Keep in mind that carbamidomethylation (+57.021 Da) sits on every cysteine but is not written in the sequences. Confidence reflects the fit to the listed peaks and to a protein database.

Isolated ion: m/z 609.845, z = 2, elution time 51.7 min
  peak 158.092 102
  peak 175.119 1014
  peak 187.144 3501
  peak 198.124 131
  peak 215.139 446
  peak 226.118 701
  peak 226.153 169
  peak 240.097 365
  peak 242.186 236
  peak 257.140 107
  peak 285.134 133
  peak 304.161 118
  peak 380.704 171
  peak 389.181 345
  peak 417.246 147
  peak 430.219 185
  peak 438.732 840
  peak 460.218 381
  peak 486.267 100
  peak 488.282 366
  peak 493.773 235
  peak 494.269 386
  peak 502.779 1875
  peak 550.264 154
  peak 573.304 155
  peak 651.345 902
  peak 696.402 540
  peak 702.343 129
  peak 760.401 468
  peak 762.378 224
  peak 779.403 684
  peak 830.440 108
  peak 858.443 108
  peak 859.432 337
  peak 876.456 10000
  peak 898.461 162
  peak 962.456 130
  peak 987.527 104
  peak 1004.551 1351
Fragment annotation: 876.456 = y7; 187.144 = a2; 502.779 = y8²⁺; 1004.551 = y8; 175.119 = y1; 651.345 = y5; 438.732 = y7²⁺; 226.118 = internal PQ; 779.403 = y6; 215.139 = b2; 494.269 = y8-NH3²⁺; 460.218 = internal PQYA; 488.282 = y4; 389.181 = internal PQY; 859.432 = y7-NH3; 242.186 = internal IK; 493.773 = y8-H2O²⁺; 762.378 = y6-NH3; 430.219 = y7-NH3²⁺; 226.153 = internal KP; 573.304 = internal PQYAL; 417.246 = y3; 198.124 = internal PQ-CO; 702.343 = internal PQYALE; 304.161 = y2; 858.443 = y7-H2O; 987.527 = y8-NH3; 158.092 = y1-NH3
Interpretation: TIKPQYALER - 99%
Mods: none; Calculated monoisotopic mass: 1217.6768 Da; Matched intensity: 91%; Cleavages seen: 8 of 9; Measured neutral mass: 1217.675 Da; Order not shown by the fragments: T1-I2

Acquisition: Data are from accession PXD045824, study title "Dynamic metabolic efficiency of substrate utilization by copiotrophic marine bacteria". The study's record names Alteromonas macleodii and Ruegeria pomeroyi DSS-3. Experimental condition: strain: DSS-3; material: cells; medium: glucose + acetate. Protein cleavage by trypsin. Instrument of acquisition: Orbitrap Fusion.